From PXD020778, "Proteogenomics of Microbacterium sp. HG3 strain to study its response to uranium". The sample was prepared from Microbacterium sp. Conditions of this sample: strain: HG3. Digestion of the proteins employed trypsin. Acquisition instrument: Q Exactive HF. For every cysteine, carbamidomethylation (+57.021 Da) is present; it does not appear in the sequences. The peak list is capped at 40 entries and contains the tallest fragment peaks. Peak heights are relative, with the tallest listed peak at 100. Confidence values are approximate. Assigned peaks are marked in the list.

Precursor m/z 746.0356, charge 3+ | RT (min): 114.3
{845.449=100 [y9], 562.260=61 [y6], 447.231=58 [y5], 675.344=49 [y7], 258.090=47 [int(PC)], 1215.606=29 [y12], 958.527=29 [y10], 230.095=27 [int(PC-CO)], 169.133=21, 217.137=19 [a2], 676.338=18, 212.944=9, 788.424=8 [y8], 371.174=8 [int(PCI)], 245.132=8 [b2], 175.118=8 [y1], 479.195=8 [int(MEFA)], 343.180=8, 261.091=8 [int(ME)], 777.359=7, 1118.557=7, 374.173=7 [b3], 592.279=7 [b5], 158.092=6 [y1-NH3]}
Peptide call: IMEFALAGGMPCIGILDSGGAR
Confidence: 50%
Lower-ranked matches: IMEFAIAGGMPCIGILDSGGAR, 50%
Neutral mass: 2235.085 Da